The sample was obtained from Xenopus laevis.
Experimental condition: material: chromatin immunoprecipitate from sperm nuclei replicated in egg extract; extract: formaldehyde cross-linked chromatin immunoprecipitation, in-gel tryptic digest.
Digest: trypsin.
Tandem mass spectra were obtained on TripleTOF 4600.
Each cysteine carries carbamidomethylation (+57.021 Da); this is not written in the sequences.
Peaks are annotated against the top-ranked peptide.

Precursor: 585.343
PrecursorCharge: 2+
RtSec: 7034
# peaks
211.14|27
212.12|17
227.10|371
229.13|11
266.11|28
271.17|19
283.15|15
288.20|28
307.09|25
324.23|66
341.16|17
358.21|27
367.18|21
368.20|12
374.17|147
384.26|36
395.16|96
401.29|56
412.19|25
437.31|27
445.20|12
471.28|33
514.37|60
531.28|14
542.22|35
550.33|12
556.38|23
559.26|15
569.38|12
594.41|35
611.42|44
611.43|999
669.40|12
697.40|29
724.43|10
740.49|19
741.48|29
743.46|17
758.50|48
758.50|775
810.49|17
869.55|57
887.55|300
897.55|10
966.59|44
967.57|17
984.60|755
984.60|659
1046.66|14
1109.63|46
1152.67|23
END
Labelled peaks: 288.20 (y2), 401.29 (y3), 514.37 (y4), 611.42 (y5), 758.50 (y6), 887.55 (y7), 984.60 (y8), 283.15 (b3), 412.19 (b4), 559.26 (b5), 271.17 (y2-NH3), 384.26 (y3-NH3), 594.41 (y5-NH3), 741.48 (y6-NH3), 869.55 (y7-H2O), 966.59 (y8-H2O), 967.57 (y8-NH3), 266.11 (b3-NH3), 395.16 (b4-NH3), 542.22 (b5-NH3), 324.23 (internal PIL), 374.17 (internal PEF), 697.40 (internal PEFPIL)
Possible sequences:
1. ANPEFPILIR (prob. 99%)
Explained intensity: 38%
Backbone bonds with an ion: 7 of 9
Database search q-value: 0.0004
Protein match: NADH dehydrogenase [ubiquinone] 1 alpha subcomplex subunit 2 (ndufa2.L, A0A1L8GWZ4)
Measured neutral mass: 1168.671 Da